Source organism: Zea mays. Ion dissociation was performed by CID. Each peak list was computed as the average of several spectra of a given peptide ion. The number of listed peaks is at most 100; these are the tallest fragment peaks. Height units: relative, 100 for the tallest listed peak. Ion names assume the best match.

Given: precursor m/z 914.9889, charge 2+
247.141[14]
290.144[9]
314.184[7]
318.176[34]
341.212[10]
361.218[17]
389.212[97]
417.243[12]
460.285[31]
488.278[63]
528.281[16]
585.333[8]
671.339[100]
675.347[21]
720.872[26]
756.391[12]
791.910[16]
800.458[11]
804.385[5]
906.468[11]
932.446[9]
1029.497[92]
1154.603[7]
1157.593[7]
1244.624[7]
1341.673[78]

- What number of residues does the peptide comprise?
  Peptide length = 18 residues.

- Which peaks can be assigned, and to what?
  671.339 [y13^2], 389.212 [b4], 1029.497 [y10], 1341.673 [y13], 488.278 [b5], 318.176 [b3], 460.285 [a5], 720.872 [y14^2], 675.347 [y6], 361.218 [a4], 791.910 [y16^2], 528.281 [y5], 247.141 [b2], 756.391 [y15^2], 800.458 [b8], 906.468 [prec-NH3^2], 290.144 [int(FAA)], 932.446 [y9], 585.333 [b6], 1157.593 [y11], 1244.624 [y12], 1154.603 [b12], 804.385 [y7]

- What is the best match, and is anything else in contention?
  VFAAVPSKPGAEFPNAAR (confidence 0.99)

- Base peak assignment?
  m/z 671.339 is due to y13^2, that is, the last 13 residues (PSKPGAEFPNAAR), charge 2+.